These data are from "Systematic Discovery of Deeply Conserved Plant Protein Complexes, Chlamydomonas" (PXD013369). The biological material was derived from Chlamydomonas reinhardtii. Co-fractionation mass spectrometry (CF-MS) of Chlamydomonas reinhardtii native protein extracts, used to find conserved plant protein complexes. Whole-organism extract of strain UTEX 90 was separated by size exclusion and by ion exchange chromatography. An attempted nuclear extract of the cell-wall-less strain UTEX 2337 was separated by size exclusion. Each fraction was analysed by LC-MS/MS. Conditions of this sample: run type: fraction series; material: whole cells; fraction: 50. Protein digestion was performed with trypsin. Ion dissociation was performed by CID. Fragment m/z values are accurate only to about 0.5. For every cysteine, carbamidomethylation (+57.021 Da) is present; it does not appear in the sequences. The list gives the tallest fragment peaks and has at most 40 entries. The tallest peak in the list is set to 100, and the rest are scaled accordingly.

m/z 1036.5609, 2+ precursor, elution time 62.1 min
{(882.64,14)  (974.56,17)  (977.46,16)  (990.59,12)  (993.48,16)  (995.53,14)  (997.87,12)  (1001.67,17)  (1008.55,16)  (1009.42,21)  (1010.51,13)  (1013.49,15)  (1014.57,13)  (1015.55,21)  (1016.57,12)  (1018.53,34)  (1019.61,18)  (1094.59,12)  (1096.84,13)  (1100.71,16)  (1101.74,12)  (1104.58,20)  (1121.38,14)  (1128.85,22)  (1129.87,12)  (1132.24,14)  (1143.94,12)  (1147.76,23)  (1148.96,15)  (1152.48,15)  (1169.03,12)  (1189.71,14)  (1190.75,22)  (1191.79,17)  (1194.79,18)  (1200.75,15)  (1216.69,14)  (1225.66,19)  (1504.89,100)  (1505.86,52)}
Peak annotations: 977.46 -> y(8); 1147.76 -> y(10); 1148.96 -> y(10) 13C; 1504.89 -> y(13); 1505.86 -> y(13) 13C
Top candidate: YIYQPMEGLYLLLITNK
How sure: 60%
Alternatives: none of these (confidence 40%)
Precursor neutral mass: 2071.107 Da